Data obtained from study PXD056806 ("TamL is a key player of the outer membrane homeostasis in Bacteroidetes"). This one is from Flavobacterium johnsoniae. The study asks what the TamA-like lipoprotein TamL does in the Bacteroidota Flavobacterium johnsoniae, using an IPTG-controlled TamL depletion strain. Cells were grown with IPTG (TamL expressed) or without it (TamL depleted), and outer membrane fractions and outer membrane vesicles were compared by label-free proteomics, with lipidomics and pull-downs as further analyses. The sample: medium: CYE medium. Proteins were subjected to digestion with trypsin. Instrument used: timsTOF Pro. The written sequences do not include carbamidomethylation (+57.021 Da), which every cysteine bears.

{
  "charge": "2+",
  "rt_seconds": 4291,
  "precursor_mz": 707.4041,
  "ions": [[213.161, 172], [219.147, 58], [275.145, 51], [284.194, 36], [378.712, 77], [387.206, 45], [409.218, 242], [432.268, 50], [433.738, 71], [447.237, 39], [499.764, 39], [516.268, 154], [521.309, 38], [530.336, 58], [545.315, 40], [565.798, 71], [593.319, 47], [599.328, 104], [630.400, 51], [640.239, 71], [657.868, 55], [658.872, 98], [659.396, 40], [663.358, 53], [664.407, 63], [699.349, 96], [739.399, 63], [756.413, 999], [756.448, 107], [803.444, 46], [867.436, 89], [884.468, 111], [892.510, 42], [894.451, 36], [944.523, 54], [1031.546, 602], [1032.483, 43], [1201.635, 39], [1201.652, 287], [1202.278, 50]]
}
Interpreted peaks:
- 409.218: y3 +FSR
- 756.413: y6 +PHL
- 378.712: y6++
- 884.468: y7 +Q
- 1031.546: y8 +F
- 516.268: y8++
- 1201.652: y10 +AV
- 657.868: y11++ +L
- 213.161: b2 +VL
- 284.194: b3 +A
- 530.336: b5 +VF
- 892.510: b8 +QPH
- 739.399: y6-NH3
- 867.436: y7-NH3
- 433.738: y7-H2O++
Candidate peptides:
- VLAVFQPHLFSR (confident, 99%)
Modifications: none
Formula: C68H104N18O15
Calculated mass: 1412.7929 Da
Mass error: +0.6 ppm
Cleavages seen: 8 of 11
From protein: UDP-N-acetylmuramate--L-alanine ligase (murC, A5FIY4)
Organism: Flavobacterium johnsoniae
Observed mass: 1412.794 Da
Order not fixed by the main ion series: P7-H8, F10-R12